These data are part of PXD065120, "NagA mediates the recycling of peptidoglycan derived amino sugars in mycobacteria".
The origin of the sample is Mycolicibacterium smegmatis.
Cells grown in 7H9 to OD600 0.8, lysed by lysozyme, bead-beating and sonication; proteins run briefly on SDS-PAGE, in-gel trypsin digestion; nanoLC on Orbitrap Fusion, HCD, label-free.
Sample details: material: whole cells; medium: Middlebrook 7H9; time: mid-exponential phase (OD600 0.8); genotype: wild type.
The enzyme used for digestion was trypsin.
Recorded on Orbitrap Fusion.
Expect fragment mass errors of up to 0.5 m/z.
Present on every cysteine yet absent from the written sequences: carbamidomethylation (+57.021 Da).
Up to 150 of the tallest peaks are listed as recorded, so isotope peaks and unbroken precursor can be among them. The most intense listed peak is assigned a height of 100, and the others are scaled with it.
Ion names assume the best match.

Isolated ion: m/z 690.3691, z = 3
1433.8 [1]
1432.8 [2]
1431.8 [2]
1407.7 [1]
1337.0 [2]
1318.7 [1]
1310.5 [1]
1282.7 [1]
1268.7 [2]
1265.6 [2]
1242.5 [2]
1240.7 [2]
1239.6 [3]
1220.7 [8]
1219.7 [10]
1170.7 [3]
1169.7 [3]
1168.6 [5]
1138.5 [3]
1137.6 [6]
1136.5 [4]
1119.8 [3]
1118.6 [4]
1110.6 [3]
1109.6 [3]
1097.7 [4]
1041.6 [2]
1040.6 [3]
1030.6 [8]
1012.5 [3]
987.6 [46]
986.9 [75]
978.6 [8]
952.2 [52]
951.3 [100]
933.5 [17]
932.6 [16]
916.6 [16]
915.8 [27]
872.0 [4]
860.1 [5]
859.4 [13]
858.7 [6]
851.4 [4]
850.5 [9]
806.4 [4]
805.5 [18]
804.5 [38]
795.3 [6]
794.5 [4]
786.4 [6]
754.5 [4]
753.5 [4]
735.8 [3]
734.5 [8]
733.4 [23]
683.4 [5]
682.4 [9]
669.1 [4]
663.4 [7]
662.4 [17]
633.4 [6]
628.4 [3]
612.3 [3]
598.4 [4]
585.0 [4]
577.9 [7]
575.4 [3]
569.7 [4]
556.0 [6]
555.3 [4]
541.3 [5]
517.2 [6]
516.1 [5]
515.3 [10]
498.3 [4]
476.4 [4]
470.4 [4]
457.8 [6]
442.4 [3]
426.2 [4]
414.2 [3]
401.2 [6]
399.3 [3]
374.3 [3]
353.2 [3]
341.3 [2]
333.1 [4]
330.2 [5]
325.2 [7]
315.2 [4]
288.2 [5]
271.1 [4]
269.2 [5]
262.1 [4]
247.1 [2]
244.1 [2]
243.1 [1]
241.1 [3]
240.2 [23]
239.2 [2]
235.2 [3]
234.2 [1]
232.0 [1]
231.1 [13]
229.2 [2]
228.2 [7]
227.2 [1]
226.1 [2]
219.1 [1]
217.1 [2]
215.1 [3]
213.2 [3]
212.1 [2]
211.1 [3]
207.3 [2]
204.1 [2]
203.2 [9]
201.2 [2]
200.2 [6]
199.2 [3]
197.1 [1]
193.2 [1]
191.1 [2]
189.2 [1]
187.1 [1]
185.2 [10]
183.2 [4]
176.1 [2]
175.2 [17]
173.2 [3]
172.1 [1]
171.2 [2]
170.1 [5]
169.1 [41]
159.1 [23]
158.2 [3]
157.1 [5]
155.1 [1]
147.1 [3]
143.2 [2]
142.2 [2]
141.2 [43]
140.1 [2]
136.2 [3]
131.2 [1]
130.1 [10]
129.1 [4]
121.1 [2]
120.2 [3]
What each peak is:
m/z 175.2: y1
m/z 288.2: y2
m/z 401.2: y3
m/z 515.3: y4
m/z 662.4: y5
m/z 733.4: y6
m/z 804.5: y7
m/z 932.6: y8
m/z 1118.6: y9
m/z 1219.7: y10
m/z 1431.8: y12
m/z 794.5: y13^2
m/z 859.4: y14^2
m/z 915.8: y15^2
m/z 951.3: y16^2
m/z 986.9: y17^2
m/z 169.1: b2
m/z 240.2: b3
m/z 353.2: b4
m/z 850.5: b8
m/z 1137.6: b10
m/z 1265.6: b11
m/z 633.4: b11^2
m/z 1407.7: b13
m/z 157.1: y1-H2O
m/z 933.5: b9-H2O
m/z 141.2: a2
m/z 120.2: immonium F
m/z 159.1: immonium W
m/z 663.4: y5 13C
m/z 734.5: y6 13C
m/z 805.5: y7 13C
m/z 851.4: b8 13C
m/z 1119.8: y9 13C
m/z 1138.5: b10 13C
m/z 1220.7: y10 13C
m/z 1432.8: y12 13C
What it could be:
- PAAIERPDTWQAAFNLIR - confident
PTMs: none
Molecular formula: C94H145N27O26
Bonds covered: 16 of 17
Protein match: Orotate phosphoribosyltransferase (pyrE, I7GB03)
Location: 2-19
Protein's organism: Mycolicibacterium smegmatis
Observed mass: 2068.085 Da
Order not fixed by the main ion series: P7-D8